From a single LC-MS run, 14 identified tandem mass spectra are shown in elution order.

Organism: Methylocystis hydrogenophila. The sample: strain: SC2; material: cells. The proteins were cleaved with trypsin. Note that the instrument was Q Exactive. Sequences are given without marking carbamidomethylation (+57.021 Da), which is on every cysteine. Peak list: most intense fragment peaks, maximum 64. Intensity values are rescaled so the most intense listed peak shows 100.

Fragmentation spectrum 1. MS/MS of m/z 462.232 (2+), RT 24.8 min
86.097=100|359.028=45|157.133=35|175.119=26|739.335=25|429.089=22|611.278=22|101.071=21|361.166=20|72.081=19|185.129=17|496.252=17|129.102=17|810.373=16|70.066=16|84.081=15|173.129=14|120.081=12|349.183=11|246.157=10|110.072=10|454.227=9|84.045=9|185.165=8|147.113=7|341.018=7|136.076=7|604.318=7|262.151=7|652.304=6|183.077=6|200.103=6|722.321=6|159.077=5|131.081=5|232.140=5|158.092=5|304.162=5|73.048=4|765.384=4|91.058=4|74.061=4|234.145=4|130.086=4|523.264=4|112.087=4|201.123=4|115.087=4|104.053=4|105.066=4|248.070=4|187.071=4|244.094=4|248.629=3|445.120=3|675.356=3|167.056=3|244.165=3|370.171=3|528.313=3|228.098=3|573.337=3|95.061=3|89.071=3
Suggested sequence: LAQDFSSR (secure)
Labelled peaks: immonium Q-NH3 84.045 | immonium L/I 86.097 | immonium Q 101.071 | immonium R-NH3 112.087 | immonium F 120.081 | a2 157.133 | y1-NH3 158.092 | y1 175.119 | b2 185.129 | internal-AQ 200.103 | internal-QD 244.094 | y4(2+) 248.629 | y2 262.151 | y3 349.183 | y6-H2O(2+) 361.166 | y6(2+) 370.171 | y4 496.252 | y5 611.278 | y6 739.335 | y7 810.373

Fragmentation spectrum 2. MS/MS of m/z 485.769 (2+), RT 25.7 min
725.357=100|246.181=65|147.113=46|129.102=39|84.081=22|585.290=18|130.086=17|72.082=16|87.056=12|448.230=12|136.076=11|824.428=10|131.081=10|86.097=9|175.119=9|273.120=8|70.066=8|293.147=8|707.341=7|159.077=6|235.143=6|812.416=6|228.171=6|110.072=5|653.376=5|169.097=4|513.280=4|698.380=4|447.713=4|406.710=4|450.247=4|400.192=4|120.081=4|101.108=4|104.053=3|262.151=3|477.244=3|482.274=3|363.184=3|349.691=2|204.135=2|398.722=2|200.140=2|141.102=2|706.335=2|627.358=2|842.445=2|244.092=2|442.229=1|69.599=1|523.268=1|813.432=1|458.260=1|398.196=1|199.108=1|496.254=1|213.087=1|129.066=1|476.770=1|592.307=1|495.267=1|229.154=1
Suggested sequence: AGDRLPDVK (secure)
Labelled peaks: immonium P 70.066 | immonium V 72.082 | immonium K-NH3 84.081 | immonium L/I 86.097 | immonium K 101.108 | b2 129.066 | y1-H2O 129.102 | y1-NH3 130.086 | y1 147.113 | internal-PD 213.087 | y2-H2O 228.171 | y2-NH3 229.154 | b3 244.092 | y2 246.181 | b7(2+) 363.184 | b4 400.192 | y8(2+) 450.247 | y4 458.260 | parent-H2O(2+) 476.770 | internal-DRLP 482.274 | b5-H2O 495.267 | b5-NH3 496.254 | b5 513.280 | b7-H2O 707.341 | b7 725.357 | b8 824.428

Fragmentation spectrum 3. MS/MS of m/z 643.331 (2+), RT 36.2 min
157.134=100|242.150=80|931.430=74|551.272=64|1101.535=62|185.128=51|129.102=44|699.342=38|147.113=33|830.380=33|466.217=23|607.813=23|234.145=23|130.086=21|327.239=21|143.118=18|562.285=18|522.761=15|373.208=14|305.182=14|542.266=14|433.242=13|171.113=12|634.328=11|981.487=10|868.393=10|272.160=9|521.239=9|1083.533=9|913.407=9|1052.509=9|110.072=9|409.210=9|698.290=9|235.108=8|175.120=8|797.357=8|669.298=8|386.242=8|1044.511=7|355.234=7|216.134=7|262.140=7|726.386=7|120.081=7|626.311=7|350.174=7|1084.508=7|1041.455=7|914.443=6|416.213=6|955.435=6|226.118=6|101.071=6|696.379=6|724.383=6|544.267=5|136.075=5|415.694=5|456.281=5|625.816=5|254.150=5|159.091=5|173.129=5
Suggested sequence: ALGLTMHEQASK (secure)
Labelled peaks: immonium Q 101.071 | immonium H 110.072 | y1-H2O 129.102 | y1-NH3 130.086 | internal-LG-CO 143.118 | y1 147.113 | a2 157.134 | internal-LG 171.113 | b2 185.128 | y2-H2O 216.134 | y2 234.145 | b3 242.150 | internal-GLT-H2O 254.150 | internal-GLT 272.160 | y3 305.182 | a4 327.239 | y6(2+) 350.174 | b4 355.234 | y7(2+) 415.694 | y4-NH3 416.213 | y4 433.242 | b5 456.281 | y8(2+) 466.217 | y9(2+) 522.761 | y10-H2O(2+) 542.266 | y5-H2O 544.267 | y10(2+) 551.272 | y5 562.285 | y11(2+) 607.813 | parent-H2O(2+) 634.328 | y6 699.342 | b7 724.383 | y7 830.380 | y8 931.430 | b9 981.487 | y9 1044.511 | b10 1052.509 | y10-H2O 1083.533 | y10-NH3 1084.508 | y10 1101.535

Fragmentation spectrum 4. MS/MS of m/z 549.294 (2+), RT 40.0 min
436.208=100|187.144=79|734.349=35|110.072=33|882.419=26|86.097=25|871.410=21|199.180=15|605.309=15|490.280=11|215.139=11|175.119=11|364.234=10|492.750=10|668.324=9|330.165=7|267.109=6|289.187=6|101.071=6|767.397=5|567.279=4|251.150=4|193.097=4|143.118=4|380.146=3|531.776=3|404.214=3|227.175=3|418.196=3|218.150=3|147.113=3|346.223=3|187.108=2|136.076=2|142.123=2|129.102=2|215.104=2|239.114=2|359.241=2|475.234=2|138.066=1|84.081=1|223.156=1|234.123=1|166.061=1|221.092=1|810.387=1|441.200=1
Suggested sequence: LLHEDMAIR (secure)
Labelled peaks: immonium L/I 86.097 | immonium H 110.072 | y1 175.119 | a2 199.180 | internal-LH-CO 223.156 | b2 227.175 | internal-HE-CO 239.114 | internal-LH 251.150 | internal-HE 267.109 | b3-H2O 346.223 | y3 359.241 | b3 364.234 | y7(2+) 436.208 | y4 490.280 | y8(2+) 492.750 | y5 605.309 | y6 734.349 | b7 810.387 | y7 871.410

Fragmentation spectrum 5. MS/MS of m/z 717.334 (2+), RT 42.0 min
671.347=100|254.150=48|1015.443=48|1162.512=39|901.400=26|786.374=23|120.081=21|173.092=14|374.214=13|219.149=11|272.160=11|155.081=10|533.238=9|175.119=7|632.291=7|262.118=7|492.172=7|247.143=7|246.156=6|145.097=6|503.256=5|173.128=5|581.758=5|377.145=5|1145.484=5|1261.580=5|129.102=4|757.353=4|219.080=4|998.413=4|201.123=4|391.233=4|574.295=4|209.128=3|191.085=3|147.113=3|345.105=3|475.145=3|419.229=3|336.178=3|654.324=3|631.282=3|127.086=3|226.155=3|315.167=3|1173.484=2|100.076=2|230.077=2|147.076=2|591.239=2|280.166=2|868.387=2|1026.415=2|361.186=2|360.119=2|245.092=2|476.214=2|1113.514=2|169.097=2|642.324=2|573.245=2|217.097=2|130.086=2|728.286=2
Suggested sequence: ATVFNDDPAEQAR (secure)
Labelled peaks: immonium F 120.081 | a2 145.097 | b2-H2O 155.081 | internal-PA 169.097 | b2 173.092 | internal-TV-CO 173.128 | y1 175.119 | internal-TV 201.123 | internal-VF-CO 219.149 | internal-ND 230.077 | y2 246.156 | internal-VF 247.143 | b3-H2O 254.150 | internal-FN 262.118 | b3 272.160 | y6(2+) 336.178 | internal-NDD 345.105 | internal-VFN 361.186 | y3 374.214 | internal-FND 377.145 | a4 391.233 | b4 419.229 | internal-VFND 476.214 | internal-FNDD 492.172 | y4 503.256 | y10-NH3(2+) 573.245 | y5 574.295 | y10(2+) 581.758 | y6-NH3 654.324 | y6 671.347 | y7 786.374 | y8 901.400 | y9-NH3 998.413 | y9 1015.443 | y10-NH3 1145.484 | y10 1162.512 | y11 1261.580

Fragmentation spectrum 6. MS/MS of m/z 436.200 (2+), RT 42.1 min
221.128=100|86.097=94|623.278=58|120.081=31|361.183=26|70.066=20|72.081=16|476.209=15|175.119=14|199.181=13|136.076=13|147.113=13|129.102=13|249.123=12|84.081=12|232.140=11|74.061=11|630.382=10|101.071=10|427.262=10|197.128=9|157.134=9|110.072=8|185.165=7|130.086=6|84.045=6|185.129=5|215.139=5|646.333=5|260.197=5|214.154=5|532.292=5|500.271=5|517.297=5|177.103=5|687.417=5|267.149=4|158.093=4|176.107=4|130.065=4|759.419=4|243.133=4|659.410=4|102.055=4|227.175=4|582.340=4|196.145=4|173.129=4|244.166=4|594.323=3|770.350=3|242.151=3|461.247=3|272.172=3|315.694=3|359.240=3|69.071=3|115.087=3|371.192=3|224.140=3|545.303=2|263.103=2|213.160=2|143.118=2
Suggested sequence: TFFDEGR (secure)
Labelled peaks: a1 74.061 | immonium E-H2O 84.045 | immonium E 102.055 | immonium F 120.081 | y1-NH3 158.093 | y1 175.119 | a2 221.128 | y2 232.140 | b2 249.123 | internal-FD 263.103 | y3 361.183 | y4 476.209 | y5 623.278 | y6 770.350

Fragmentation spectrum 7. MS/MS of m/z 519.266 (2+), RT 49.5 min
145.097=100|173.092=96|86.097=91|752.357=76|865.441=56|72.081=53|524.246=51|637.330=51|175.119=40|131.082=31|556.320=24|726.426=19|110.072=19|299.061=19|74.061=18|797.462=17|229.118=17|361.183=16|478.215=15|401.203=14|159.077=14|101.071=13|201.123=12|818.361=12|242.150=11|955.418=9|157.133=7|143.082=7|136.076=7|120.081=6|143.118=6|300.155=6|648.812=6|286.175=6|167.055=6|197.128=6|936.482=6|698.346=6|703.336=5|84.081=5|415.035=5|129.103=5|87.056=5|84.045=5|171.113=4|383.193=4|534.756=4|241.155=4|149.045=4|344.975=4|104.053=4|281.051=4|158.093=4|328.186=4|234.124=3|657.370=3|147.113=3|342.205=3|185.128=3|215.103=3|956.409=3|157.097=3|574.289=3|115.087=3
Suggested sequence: TALDIYADR (secure)
Labelled peaks: a1 74.061 | immonium L/I 86.097 | immonium Y 136.076 | a2 145.097 | internal-AL-CO 157.133 | y1-NH3 158.093 | b2 173.092 | y1 175.119 | internal-AL 185.128 | internal-LD-CO 201.123 | internal-LD 229.118 | b3 286.175 | internal-ALD 300.155 | y3 361.183 | b4-H2O 383.193 | b4 401.203 | y4 524.246 | y5 637.330 | y6 752.357 | y7 865.441 | y8 936.482

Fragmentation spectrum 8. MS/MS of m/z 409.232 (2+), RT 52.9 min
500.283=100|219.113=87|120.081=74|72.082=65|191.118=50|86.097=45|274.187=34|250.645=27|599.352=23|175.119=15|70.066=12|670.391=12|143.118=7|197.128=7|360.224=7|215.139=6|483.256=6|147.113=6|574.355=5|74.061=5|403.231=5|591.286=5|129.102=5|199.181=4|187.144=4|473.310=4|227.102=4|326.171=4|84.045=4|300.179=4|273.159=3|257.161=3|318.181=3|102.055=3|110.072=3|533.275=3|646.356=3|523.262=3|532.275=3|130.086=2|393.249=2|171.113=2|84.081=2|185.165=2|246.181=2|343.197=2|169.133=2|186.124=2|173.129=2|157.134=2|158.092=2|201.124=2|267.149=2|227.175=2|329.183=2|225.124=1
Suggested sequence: FAVPEVR (secure)
Labelled peaks: immonium P 70.066 | immonium V 72.082 | immonium E-H2O 84.045 | immonium E 102.055 | immonium F 120.081 | internal-AV-CO 143.118 | y1-NH3 158.092 | internal-VP-CO 169.133 | internal-AV 171.113 | y1 175.119 | a2 191.118 | internal-VP 197.128 | b2 219.113 | internal-PE 227.102 | y4(2+) 250.645 | y2-NH3 257.161 | y2 274.187 | y5(2+) 300.179 | b3 318.181 | internal-VPE 326.171 | y3 403.231 | y4-NH3 483.256 | y4 500.283 | y5 599.352 | y6 670.391

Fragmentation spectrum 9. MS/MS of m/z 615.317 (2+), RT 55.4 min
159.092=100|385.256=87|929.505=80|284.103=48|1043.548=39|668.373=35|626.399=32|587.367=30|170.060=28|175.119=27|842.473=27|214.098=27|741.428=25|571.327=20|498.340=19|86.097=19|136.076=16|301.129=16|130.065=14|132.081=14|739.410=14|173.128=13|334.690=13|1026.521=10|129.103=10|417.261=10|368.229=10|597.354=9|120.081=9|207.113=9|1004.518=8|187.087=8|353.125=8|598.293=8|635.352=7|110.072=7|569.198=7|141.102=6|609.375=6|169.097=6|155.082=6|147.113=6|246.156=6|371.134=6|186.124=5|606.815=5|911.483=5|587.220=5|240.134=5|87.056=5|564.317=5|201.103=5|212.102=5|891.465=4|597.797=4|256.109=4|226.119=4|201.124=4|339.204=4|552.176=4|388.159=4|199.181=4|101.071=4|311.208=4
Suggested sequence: WNSTDQIPLR (secure)
Labelled peaks: immonium L/I 86.097 | immonium N 87.056 | immonium Q 101.071 | immonium W 159.092 | y1 175.119 | b2-NH3 284.103 | b2 301.129 | internal-QIP 339.204 | y3-NH3 368.229 | b3-NH3 371.134 | y3 385.256 | b3 388.159 | y4 498.340 | y5-NH3 609.375 | y5 626.399 | y6 741.428 | y7 842.473 | y8 929.505 | y9-NH3 1026.521 | y9 1043.548

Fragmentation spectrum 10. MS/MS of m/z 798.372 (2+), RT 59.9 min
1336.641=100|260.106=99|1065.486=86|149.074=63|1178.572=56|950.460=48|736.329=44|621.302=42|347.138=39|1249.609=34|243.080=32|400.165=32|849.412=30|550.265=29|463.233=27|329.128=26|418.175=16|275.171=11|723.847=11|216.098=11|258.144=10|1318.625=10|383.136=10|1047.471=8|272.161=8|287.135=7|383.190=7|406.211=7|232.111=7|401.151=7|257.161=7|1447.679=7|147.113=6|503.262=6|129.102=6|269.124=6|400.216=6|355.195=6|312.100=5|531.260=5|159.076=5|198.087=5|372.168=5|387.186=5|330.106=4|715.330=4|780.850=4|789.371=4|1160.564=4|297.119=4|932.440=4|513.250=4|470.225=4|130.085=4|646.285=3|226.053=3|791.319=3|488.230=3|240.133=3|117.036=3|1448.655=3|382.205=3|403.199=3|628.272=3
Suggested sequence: MQSALDTLDASGMQK (secure)
Labelled peaks: y1-H2O 129.102 | y1-NH3 130.085 | y1 147.113 | internal-SA 159.076 | internal-QS-H2O 198.087 | internal-QS 216.098 | a2 232.111 | b2-NH3 243.080 | y2-H2O 257.161 | y2-NH3 258.144 | b2 260.106 | internal-QSA-H2O 269.124 | internal-SAL 272.161 | y2 275.171 | internal-QSA 287.135 | b3-H2O 329.128 | b3 347.138 | internal-SALD 387.186 | b4-H2O 400.165 | internal-QSAL 400.216 | b4-NH3 401.151 | y3 406.211 | b4 418.175 | y4 463.233 | a5 503.262 | b5-H2O 513.250 | b5 531.260 | y5 550.265 | y6 621.302 | b6-H2O 628.272 | b6 646.285 | y14-H2O(2+) 723.847 | y7 736.329 | parent-H2O(2+) 789.371 | y8 849.412 | y9 950.460 | y10-H2O 1047.471 | y10 1065.486 | y11-H2O 1160.564 | y11 1178.572 | y12 1249.609 | y13-H2O 1318.625 | y13 1336.641 | y14-NH3 1447.679

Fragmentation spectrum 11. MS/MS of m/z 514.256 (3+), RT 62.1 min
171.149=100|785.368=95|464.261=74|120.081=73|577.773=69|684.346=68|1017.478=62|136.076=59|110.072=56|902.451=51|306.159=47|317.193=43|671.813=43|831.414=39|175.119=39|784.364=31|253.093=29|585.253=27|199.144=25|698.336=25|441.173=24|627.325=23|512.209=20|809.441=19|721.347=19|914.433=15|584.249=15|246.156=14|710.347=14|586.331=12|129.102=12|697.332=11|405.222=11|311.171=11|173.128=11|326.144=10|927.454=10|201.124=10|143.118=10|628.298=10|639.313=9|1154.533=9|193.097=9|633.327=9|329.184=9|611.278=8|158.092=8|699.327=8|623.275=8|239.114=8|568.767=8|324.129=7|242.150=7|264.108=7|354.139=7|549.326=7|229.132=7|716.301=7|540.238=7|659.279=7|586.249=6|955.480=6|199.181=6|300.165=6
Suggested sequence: VVSTHDAFGYFAAR (secure)
Labelled peaks: immonium H 110.072 | immonium F 120.081 | immonium Y 136.076 | y1-NH3 158.092 | a2 171.149 | y1 175.119 | b2 199.144 | y2-NH3 229.132 | internal-TH 239.114 | y2 246.156 | internal-HD 253.093 | y3-NH3 300.165 | y3 317.193 | internal-HDA 324.129 | internal-STH 326.144 | internal-THD 354.139 | internal-STHD 441.173 | y4 464.261 | y10-H2O(2+) 568.767 | y10(2+) 577.773 | y5 627.325 | y11(2+) 628.298 | b6 639.313 | y12(2+) 671.813 | y6 684.346 | b7 710.347 | y13(2+) 721.347 | y7 831.414 | y8 902.451 | b9 914.433 | y9 1017.478 | y10 1154.533

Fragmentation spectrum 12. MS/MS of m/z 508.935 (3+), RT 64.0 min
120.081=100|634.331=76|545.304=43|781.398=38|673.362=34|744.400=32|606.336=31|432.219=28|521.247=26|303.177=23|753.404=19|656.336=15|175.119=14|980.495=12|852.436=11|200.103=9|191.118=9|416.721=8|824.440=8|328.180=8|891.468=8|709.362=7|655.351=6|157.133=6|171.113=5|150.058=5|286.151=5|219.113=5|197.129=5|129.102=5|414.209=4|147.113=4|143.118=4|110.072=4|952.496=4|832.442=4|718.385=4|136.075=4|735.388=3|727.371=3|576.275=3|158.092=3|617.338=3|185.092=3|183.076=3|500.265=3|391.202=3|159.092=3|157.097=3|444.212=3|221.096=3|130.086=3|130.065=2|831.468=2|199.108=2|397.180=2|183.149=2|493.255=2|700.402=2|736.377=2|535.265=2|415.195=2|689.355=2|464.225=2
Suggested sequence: RSYGGLFAQIEQR (secure)
Labelled peaks: immonium F 120.081 | immonium Y 136.075 | internal-GL-CO 143.118 | y1-NH3 158.092 | internal-GL 171.113 | y1 175.119 | internal-FA-CO 191.118 | internal-AQ 200.103 | internal-FA 219.113 | y2-NH3 286.151 | y2 303.177 | y5-H2O(2+) 328.180 | b7(2+) 391.202 | y3-H2O 414.209 | y3-NH3 415.195 | y3 432.219 | b4 464.225 | a5 493.255 | b5 521.247 | y4 545.304 | a6 606.336 | b6 634.331 | y5-H2O 655.351 | y5-NH3 656.336 | y5 673.362 | y6-NH3 727.371 | y6 744.400 | a7 753.404 | b7 781.398 | a8 824.440 | b8 852.436 | y7 891.468 | a9 952.496 | b9 980.495

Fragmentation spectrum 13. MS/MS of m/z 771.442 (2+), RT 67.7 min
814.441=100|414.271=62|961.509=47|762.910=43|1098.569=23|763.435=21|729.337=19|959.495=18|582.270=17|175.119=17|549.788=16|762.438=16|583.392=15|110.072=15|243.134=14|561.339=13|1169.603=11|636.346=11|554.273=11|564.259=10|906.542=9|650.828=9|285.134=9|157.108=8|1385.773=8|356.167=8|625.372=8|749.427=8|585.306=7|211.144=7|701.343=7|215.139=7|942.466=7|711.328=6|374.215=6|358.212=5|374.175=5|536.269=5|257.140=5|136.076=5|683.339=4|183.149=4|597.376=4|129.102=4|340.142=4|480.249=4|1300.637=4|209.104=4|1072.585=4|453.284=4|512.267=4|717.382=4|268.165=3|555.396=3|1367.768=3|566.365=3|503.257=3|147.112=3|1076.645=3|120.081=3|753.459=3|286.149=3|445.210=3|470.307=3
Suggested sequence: RTLVIPPELGYGAR (probable)
Protein match: Peptidyl-prolyl cis-trans isomerase (F7D13_08795, A0ABX6EHS9); Location: 110-123
Labelled peaks: immonium Y 136.076 | y1-H2O 157.108 | y1 175.119 | y3-NH3 286.149 | b4-NH3 453.284 | b4 470.307 | y9(2+) 480.249 | a5 555.396 | b5-NH3 566.365 | b5 583.392 | y6 636.346 | parent-H2O(2+) 762.438 | b8 906.542 | y9-NH3 942.466 | y9 959.495 | y10 1072.585 | b10 1076.645 | b13 1367.768 | y13 1385.773

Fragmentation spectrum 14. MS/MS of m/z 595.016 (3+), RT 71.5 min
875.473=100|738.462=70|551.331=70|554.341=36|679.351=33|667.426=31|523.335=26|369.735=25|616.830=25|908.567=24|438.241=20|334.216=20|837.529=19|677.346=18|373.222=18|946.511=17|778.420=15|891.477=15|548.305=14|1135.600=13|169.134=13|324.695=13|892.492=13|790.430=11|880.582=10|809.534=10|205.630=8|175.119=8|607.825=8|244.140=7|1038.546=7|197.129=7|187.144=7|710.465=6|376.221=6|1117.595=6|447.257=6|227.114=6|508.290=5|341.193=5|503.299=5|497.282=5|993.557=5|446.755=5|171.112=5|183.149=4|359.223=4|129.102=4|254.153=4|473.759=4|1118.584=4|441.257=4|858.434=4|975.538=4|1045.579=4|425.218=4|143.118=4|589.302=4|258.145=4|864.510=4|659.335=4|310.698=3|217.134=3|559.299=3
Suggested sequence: RNVAIIAVAPVGNYAVR (secure)
Protein match: DUF971 domain-containing protein (EHO51_13185, A0A3G8M778); Location: 60-76
Labelled peaks: internal-VA-CO 143.118 | internal-PV-CO 169.134 | internal-VA 171.112 | y1 175.119 | internal-PV 197.129 | b6(2+) 334.216 | b7(2+) 369.735 | y8(2+) 438.241 | b4 441.257 | y9(2+) 473.759 | y4 508.290 | b5 554.341 | b6 667.426 | y6 679.351 | a7 710.465 | b7 738.462 | y7 778.420 | a8 809.534 | b8 837.529 | y8 875.473 | b9 908.567 | y9 946.511 | y10 1045.579
Likely interfering peptide: SRPPLPPFTLETATQK, 3+, precursor 595.00. Ions: b2 244.140 | b3 341.193 | y3 376.221 | y4 447.257 | y5 548.305 | b5 551.331 | y6 677.346 | y7 790.430 | y8 891.477 | b9 993.557 | y9 1038.546 | y10 1135.600